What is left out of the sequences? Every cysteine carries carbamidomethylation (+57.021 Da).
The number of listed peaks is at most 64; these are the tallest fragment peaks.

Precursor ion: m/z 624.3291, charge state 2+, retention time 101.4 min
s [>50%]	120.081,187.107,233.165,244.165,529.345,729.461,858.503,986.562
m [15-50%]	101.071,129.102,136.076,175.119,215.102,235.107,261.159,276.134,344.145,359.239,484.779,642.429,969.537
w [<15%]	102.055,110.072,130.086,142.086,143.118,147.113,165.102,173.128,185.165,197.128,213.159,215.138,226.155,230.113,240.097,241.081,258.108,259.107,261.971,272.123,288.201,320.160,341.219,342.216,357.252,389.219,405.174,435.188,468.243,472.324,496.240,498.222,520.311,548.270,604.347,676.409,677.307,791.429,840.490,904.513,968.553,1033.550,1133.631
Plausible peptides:
  DVELN(+0.98)GVYIPK 99%
Theoretical neutral mass: 1246.6445 Da
Error: -0.7 ppm
Bond coverage: 8 of 10
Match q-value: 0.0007
Precursor neutral mass: 1246.644 Da
Residues the ladder does not order: D1-V2, G6-V7
Annotation:
102.055  imm. E
129.102  y1-H2O
130.086  y1-NH3
136.076  imm. Y
147.113  y1
187.107  a2
215.102  b2
226.155  y2-H2O
244.165  y2
272.123  internal N(+0.98)GV
320.160  internal GVY
344.145  b3
357.252  y3
435.188  internal N(+0.98)GVY
520.311  y4
676.409  y6
791.429  y7
904.513  y8
1033.550  y9

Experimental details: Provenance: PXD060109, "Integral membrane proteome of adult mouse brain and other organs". Organism(s): Mus musculus. Conditions of this sample: genotype: wild type; material: intestine; extract: integral membrane fraction (carbonate-extracted); time: adult. The peptides result from digestion with trypsin.